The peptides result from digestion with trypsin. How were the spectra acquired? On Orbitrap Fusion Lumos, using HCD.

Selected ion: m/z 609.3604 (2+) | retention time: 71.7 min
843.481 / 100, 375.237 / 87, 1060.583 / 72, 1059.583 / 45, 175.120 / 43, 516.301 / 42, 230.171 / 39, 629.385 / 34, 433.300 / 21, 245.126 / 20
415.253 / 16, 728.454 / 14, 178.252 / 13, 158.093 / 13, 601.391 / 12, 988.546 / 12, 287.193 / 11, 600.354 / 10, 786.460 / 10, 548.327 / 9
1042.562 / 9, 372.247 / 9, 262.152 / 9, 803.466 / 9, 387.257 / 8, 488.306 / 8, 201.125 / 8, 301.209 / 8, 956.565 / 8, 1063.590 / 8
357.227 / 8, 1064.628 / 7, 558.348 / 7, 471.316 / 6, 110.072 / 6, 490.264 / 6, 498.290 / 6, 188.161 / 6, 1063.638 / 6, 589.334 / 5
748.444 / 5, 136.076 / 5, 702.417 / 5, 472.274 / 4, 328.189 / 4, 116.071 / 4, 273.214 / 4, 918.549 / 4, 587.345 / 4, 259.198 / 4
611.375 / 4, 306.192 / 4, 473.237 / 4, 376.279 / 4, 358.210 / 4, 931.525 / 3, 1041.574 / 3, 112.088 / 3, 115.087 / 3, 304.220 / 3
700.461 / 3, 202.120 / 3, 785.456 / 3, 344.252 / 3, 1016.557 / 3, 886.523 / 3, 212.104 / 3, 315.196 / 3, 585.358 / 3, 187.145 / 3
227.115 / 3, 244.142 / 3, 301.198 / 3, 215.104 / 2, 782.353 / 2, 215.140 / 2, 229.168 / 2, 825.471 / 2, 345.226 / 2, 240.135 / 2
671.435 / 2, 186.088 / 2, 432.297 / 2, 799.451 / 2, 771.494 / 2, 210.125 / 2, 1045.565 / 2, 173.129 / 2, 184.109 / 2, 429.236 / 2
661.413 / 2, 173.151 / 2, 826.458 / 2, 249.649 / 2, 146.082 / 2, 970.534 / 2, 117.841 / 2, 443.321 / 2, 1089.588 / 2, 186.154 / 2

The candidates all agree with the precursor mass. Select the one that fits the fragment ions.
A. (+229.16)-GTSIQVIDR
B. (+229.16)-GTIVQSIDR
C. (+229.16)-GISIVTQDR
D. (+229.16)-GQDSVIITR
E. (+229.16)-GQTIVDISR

(E)
The number of matched b and y ions is 3 for A, 5 for B, 3 for C, 6 for D and 15 for E.

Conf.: near certain, 99%
Assigned peaks: y1+ +R = 175.120; y2+ +S = 262.152; y3+ +I = 375.237; y4+ +D = 490.264; y5+ +V = 589.334; y6+ +I = 702.417; y7+ +T = 803.466; y8+ +Q = 931.525; b1+ +(+229.16)-G = 287.193; b2+ +Q = 415.253; b3+ +T = 516.301; b4+ +I = 629.385; b5+ +V = 728.454; b6+ +D = 843.481; b7+ +I = 956.565; y1-NH3+ = 158.093; y2-H2O+ = 244.142; y2-NH3+ = 245.126; y3-H2O+ = 357.227; y3-NH3+ = 358.210; y4-NH3+ = 473.237; y7-H2O+ = 785.456; b3-H2O+ = 498.290; b4-H2O+ = 611.375; b6-H2O+ = 825.471; b6-NH3+ = 826.458; a1+ = 259.198; a2+ = 387.257; a3+ = 488.306; a4+ = 601.391; a5+ = 700.461; prec-H2O++ = 600.354; internal IS-CO = 173.129; internal TI-CO = 187.145; internal IS = 201.125; internal VD = 215.104; internal TI = 215.140; internal IVD = 328.189; internal TIVD = 429.236; immonium R-NH3 = 112.088; tag ion = 230.171